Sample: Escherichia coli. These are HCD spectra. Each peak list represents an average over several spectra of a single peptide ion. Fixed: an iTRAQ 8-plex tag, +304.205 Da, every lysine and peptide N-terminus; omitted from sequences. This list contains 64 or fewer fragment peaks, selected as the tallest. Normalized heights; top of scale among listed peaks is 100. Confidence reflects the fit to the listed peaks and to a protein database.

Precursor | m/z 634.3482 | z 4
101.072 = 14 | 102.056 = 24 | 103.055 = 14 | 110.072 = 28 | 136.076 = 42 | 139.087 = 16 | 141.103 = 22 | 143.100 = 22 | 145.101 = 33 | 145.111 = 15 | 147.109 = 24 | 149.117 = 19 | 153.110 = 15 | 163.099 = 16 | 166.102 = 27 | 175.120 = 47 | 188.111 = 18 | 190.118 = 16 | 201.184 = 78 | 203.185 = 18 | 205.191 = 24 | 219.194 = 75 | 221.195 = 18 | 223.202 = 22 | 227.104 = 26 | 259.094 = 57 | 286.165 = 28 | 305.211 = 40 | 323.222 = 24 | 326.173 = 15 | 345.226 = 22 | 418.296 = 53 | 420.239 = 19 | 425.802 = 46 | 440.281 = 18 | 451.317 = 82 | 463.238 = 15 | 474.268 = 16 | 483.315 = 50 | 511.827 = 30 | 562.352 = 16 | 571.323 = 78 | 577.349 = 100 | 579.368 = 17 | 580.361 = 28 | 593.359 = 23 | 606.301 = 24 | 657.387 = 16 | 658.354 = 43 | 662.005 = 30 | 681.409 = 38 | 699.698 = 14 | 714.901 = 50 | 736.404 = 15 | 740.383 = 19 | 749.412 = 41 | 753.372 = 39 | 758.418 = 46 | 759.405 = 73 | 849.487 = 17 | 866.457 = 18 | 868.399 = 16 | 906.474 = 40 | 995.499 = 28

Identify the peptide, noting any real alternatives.
LKN(deam)GYQDSLFTSPEVAR - 0.99

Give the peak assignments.
y1 at 175.120; y3 at 345.226; y4 at 474.268; y5 at 571.323; y5++ at 286.165; y6 at 658.354; y7 at 759.405; y8 at 906.474; b1 at 418.296; b2++ at 425.802; b3++ at 483.315; b4++ at 511.827; b5++ at 593.359; b6++ at 657.387; b7++ at 714.901; b8++ at 758.418; b8-H2O++ at 749.412; internal-PEV at 326.173; imm(Q) at 101.072; imm(E) at 102.056; imm(Y) at 136.076; tag ion at 305.211

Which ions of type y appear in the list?
y1, y3, y4, y5, y6, y7 and y8.